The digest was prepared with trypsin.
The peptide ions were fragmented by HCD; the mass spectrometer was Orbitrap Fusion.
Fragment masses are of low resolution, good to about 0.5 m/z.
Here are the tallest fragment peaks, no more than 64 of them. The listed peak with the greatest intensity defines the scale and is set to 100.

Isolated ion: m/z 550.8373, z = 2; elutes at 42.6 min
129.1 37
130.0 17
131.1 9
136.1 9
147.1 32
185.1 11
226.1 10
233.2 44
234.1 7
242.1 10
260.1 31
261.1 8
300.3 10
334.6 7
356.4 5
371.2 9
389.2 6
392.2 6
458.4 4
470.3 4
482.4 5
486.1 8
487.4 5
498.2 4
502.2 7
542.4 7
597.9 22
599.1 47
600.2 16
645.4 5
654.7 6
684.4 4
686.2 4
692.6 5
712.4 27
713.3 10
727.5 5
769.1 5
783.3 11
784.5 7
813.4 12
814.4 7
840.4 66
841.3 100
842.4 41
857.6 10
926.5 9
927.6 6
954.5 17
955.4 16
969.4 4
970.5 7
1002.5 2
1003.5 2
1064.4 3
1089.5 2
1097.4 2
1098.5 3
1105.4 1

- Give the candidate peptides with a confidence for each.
  #1 KMNKPLKNK	highly likely, 90%

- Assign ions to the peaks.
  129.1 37 y(1)-H2O
130.0 17 n/a
131.1 9 n/a
136.1 9 n/a
147.1 32 y(1)
185.1 11 n/a
226.1 10 n/a
233.2 44 n/a
234.1 7 n/a
242.1 10 b(2)-H2O
260.1 31 b(2)
261.1 8 n/a
300.3 10 y(5)²⁺ or b(5)²⁺
334.6 7 n/a
356.4 5 n/a
371.2 9 y(3)-H2O
389.2 6 y(3)
392.2 6 n/a
458.4 4 n/a
470.3 4 n/a
482.4 5 n/a
486.1 8 n/a
487.4 5 n/a
498.2 4 n/a
502.2 7 n/a
542.4 7 n/a
597.9 22 n/a
599.1 47 y(5) or b(5)
600.2 16 n/a
645.4 5 n/a
654.7 6 n/a
684.4 4 a(6)
686.2 4 n/a
692.6 5 n/a
712.4 27 b(6)
713.3 10 b(6) iso1
727.5 5 y(6)
769.1 5 n/a
783.3 11 n/a
784.5 7 n/a
813.4 12 n/a
814.4 7 n/a
840.4 66 b(7)
841.3 100 y(7)
842.4 41 y(7) iso1
857.6 10 n/a
926.5 9 a(8)
927.6 6 n/a
954.5 17 b(8)
955.4 16 n/a
969.4 4 n/a
970.5 7 n/a
1002.5 2 n/a
1003.5 2 n/a
1064.4 3 n/a
1089.5 2 n/a
1097.4 2 n/a
1098.5 3 n/a
1105.4 1 n/a

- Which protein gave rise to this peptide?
  SH2 domain-containing protein (XELAEV_18042762mg, A0A974H6E7), residues 550 to 558 (other genes whose proteins hold it: 1).

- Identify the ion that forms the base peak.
  The ion y(7) gives the peak at m/z 841.3; it corresponds to the last 7 residues (NKPLKNK), charge 1+.

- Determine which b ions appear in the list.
  b2, b6, b7 and b8.

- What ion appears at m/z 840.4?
  The peak at m/z 840.4 is assigned to b(7), which represents the first 7 residues (KMNKPLK), charge 1+.